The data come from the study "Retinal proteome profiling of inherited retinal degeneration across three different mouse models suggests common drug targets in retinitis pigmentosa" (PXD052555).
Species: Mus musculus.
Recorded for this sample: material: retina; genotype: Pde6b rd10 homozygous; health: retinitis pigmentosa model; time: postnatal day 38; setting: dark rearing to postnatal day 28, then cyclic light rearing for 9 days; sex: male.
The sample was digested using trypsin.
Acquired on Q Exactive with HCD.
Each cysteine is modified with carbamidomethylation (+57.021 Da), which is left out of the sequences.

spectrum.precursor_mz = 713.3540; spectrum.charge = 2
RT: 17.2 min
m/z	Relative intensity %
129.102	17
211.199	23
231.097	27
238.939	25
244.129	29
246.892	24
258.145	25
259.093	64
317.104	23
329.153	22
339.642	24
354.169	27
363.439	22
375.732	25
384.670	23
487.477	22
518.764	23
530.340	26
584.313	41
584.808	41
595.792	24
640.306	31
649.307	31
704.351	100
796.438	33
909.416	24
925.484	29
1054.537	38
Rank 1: EELEEEHRVQK
Match confidence: near certain, 99%
Elemental formula: C59H96N18O23
Precursor error: +2.7 ppm
Ion assignments: 129.102 = y1-H2O, 231.097 = a2, 258.145 = y2-NH3, 259.093 = b2, 354.169 = b3-H2O, 518.764 = y8-H2O++, 530.340 = y4, 584.313 = y9++, 640.306 = b10++, 704.351 = parent-H2O++, 796.438 = y6, 925.484 = y7, 1054.537 = y8